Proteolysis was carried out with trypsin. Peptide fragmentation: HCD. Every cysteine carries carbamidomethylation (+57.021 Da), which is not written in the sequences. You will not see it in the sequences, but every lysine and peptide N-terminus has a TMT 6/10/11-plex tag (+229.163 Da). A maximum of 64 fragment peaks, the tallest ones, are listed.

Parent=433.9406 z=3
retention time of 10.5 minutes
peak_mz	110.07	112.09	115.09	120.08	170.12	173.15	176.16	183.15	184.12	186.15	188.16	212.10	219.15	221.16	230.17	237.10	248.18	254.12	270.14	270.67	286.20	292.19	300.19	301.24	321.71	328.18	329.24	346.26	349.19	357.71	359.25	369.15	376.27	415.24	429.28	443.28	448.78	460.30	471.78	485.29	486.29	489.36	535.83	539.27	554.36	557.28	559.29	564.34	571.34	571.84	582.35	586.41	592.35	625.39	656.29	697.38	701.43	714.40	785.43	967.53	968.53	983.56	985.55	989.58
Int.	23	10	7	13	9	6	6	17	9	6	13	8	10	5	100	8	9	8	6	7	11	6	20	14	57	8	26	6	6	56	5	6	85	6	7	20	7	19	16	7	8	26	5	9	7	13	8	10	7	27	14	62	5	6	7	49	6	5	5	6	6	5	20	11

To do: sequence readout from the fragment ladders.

At charge 3+, a precursor m/z of 433.9406 gives a neutral mass of 1298.800 Da.

Reading from the C-terminal end, the y series starts at water plus a proton (19.018):
y1 376.27: +357.25 = K(+229.16)
y2 489.36: +113.09 = L/I
y3 586.41: +97.05 = P
y4 701.43: +115.02 = D
MH+ - last y ion: 598.38 = residues left unassigned

b series from the N-terminal end, starting value H+ (1.007):
b1 329.24: +328.23 = V with the terminal +229.16
b2 443.28: +114.04 = N
b4 714.40: +271.12 = a gap, perhaps D + R
Delta mass, final b ion to full peptide (MH+ minus water): 567.40 = residues left unassigned

From b 443.28, y 701.43 and the neutral mass: 156.10 = R

Answer: the peptide is VNRDPIK, with calculated mass 1298.808 Da. The steps do not tell L from I, so the letters chosen there are not shown by the ladders.

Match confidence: near certain, 99%
Ions assigned: cleaved tag at 230.17; y1 at 376.27; y3 at 586.41; b4²⁺ at 357.71; b4-NH3 at 697.38; b1 at 329.24; y2 at 489.36; b3²⁺ at 300.19; b2 at 443.28; b3-NH3 at 582.35; a1 at 301.24; immonium R-NH3 at 112.09; y6²⁺ at 486.29; b4-NH3²⁺ at 349.19; y4 at 701.43; y1-NH3 at 359.25; b4 at 714.40